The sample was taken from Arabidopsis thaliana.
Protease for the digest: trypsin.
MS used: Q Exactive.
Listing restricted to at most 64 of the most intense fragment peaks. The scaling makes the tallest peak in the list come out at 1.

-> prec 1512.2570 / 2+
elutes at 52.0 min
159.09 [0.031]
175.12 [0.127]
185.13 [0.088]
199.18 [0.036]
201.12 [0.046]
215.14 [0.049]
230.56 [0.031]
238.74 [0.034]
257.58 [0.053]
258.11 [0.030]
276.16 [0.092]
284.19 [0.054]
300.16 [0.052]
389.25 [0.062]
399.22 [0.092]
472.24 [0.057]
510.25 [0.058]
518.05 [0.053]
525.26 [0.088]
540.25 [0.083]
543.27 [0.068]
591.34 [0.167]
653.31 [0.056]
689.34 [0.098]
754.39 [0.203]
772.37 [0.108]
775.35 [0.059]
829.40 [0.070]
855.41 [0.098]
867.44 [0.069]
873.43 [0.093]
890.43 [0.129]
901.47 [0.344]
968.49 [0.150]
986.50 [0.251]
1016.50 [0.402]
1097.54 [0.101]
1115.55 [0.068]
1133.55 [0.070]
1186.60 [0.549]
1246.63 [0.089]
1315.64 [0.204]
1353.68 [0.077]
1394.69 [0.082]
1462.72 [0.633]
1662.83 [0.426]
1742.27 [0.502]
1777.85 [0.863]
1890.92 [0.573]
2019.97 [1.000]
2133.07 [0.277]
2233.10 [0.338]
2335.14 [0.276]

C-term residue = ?
R = arginine.

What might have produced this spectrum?
TLSSTAQTTIEIDSLFEGIDFYTTITR, 0.99

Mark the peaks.
175.12 -> y1, 276.16 -> y2, 389.25 -> y3, 591.34 -> y5, 901.47 -> y7, 1016.50 -> y8, 1186.60 -> y10, 1315.64 -> y11, 1462.72 -> y12, 1662.83 -> y14, 1777.85 -> y15, 1890.92 -> y16, 2019.97 -> y17, 2133.07 -> y18, 2335.14 -> y20, 215.14 -> b2, 689.34 -> b7, 1133.55 -> b11, 1246.63 -> b12, 472.24 -> b5-H2O, 543.27 -> b6-H2O, 772.37 -> b8-H2O, 873.43 -> b9-H2O, 986.50 -> b10-H2O, 1115.55 -> b11-H2O, 201.12 -> internal LS, 300.16 -> internal EGI

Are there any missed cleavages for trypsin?
The peptide contains none.

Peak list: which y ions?
y1, y2, y3, y5, y7, y8, y10, y11, y12, y14, y15, y16, y17, y18 and y20.

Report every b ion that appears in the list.
b2, b7, b11 and b12.